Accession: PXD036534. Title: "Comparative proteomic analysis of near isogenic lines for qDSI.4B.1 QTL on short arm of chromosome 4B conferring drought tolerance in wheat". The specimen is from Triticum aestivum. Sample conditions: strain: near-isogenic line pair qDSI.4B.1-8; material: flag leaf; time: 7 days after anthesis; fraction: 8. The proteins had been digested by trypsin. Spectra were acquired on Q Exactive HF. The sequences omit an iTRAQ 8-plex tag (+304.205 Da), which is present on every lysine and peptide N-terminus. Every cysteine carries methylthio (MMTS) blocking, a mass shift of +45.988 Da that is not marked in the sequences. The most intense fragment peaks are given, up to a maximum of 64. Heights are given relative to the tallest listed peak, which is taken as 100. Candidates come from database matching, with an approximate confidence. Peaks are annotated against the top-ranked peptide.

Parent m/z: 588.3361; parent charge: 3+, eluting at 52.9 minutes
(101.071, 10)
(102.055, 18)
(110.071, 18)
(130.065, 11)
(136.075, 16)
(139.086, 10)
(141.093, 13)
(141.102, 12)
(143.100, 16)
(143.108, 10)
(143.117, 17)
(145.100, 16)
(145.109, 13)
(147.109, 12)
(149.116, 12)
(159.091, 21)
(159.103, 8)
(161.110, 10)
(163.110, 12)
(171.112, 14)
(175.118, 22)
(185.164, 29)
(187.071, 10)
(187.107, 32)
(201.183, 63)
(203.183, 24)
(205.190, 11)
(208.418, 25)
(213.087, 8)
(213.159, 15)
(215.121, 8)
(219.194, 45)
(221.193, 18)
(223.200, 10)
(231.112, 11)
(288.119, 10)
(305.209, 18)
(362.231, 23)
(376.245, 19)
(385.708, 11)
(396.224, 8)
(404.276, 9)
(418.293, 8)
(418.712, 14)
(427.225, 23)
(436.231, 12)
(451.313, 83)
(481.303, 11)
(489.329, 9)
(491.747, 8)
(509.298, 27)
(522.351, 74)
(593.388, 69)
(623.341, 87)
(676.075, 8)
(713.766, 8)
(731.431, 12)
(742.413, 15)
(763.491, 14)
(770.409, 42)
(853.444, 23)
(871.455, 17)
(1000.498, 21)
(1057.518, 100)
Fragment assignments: 451.313 [y1 +K], 522.351 [y2 +A], 593.388 [y3 +A], 763.491 [y5 +GI], 362.231 [b1 +G], 509.298 [b2 +F], 623.341 [b3 +N], 770.409 [b4 +F], 871.455 [b5 +T], 1000.498 [b6 +E], 1057.518 [b7 +G], 853.444 [b5-H2O], 481.303 [a2], 742.413 [a4], 143.117 [internal GI-CO], 171.112 [internal GI], 187.071 [internal EG], 288.119 [internal TEG], 102.055 [immonium E], 305.209 [whole tag]
Proposed peptides:
- GFNFTEGIAAK | almost certain, 99%
Theoretical neutral mass: 1761.9875 Da; Mass error: -0.6 ppm; Protein match: NAD(P)-binding domain-containing protein (CFC21_086326, A0A9R1IEV4); Protein positions: 245-255; Protein's organism: Triticum aestivum; Order taken from the database: none